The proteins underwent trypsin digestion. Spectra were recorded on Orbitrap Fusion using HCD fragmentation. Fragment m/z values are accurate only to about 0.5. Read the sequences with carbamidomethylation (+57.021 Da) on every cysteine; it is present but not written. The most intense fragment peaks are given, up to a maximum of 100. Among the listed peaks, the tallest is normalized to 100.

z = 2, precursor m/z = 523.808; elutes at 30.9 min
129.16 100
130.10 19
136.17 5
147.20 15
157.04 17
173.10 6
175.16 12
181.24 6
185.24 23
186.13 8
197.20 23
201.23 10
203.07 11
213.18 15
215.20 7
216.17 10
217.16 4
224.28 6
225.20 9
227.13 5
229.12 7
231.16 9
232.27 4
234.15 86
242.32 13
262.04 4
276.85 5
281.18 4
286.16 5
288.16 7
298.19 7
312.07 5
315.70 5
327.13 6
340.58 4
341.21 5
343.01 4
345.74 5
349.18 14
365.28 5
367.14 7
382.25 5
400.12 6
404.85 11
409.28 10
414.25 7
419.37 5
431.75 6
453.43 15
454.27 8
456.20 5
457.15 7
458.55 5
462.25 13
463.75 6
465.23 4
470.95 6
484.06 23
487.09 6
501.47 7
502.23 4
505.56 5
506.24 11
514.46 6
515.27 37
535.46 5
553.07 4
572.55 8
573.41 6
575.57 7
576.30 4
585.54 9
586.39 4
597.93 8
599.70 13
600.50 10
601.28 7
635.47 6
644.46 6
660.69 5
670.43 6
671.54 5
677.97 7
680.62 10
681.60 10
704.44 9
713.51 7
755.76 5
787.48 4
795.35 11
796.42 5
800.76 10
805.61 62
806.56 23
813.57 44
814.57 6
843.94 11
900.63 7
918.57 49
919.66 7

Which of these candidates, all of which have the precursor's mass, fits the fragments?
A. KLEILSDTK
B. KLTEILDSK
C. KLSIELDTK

Choice B (KLTEILDSK).

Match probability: 99%
Interpreted peaks: 129.16 y1-H2O, 147.20 y1, 216.17 y2-H2O, 224.28 b2-H2O, 225.20 b2-NH3, 234.15 y2, 242.32 b2, 349.18 y3, 462.25 y4, 515.27 p-H2O(2+), 585.54 b5, 586.39 b5 M+1, 680.62 b6-H2O, 704.44 y6, 787.48 y7-H2O, 805.61 y7, 806.56 y7 M+1, 813.57 b7, 814.57 b7 M+1, 918.57 y8, 919.66 y8 M+1